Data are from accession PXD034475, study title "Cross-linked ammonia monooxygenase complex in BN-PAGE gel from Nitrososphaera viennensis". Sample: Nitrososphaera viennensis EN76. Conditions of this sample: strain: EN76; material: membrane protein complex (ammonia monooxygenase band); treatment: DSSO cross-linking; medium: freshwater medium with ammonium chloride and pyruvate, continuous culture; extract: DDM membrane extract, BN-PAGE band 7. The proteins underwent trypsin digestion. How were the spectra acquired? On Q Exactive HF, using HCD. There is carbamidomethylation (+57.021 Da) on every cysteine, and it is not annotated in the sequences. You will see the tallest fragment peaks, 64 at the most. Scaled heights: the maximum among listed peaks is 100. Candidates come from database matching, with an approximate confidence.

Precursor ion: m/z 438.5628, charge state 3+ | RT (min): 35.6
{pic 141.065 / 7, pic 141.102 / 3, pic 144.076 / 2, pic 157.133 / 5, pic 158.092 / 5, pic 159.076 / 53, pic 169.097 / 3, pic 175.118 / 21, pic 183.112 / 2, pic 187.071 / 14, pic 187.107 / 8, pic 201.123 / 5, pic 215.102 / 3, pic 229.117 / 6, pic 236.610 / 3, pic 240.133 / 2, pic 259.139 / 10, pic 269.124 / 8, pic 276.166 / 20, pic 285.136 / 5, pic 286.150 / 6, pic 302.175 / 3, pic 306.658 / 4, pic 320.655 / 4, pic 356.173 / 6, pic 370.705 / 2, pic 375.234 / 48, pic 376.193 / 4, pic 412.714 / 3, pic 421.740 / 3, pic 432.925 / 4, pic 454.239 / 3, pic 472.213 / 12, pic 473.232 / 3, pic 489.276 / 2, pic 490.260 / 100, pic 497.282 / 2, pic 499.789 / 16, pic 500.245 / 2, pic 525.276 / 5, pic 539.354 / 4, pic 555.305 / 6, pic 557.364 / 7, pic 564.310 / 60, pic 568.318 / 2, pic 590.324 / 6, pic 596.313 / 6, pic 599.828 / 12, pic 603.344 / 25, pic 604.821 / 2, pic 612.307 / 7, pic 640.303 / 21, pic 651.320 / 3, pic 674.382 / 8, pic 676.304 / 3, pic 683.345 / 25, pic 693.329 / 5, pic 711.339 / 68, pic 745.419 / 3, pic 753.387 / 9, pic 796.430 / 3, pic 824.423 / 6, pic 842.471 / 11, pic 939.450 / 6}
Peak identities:
175.118: y(1)
276.166: y(2)
375.234: y(3)
490.260: y(4)
603.344: y(5)
302.175: y(5)²⁺
674.382: y(6)
745.419: y(7)
842.471: y(8)
421.740: y(8)²⁺
499.789: y(9)²⁺
564.310: y(10)²⁺
599.828: y(11)²⁺
187.071: b(2)
472.213: b(4)
236.610: b(4)²⁺
285.136: b(5)²⁺
640.303: b(6)
320.655: b(6)²⁺
711.339: b(7)
356.173: b(7)²⁺
824.423: b(8)
412.714: b(8)²⁺
939.450: b(9)
158.092: y(1)-NH3
259.139: y(2)-NH3
473.232: y(4)-NH3
555.305: y(10)-H2O²⁺
693.329: b(7)-H2O
159.076: a(2)
612.307: a(6)
683.345: a(7)
796.430: a(8)
141.102: int(PA-CO)
169.097: int(PA)
183.112: int(VT-H2O)
187.107: int(DV-CO)
201.123: int(VT)
215.102: int(DV)
229.117: int(LD)
240.133: int(PAA)
286.150: int(ER)
454.239: int(AERP)
Ranked matches:
1) DAERPAALDVTR (confidence 99%)
Formula: C54H92N18O20
Monoisotopic mass: 1312.6735 Da
Error: -5.3 ppm
Matched intensity: 87%
Backbone bonds with an ion: 11 of 11
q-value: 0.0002
Organism: Nitrososphaera viennensis
Order not shown by the fragments: none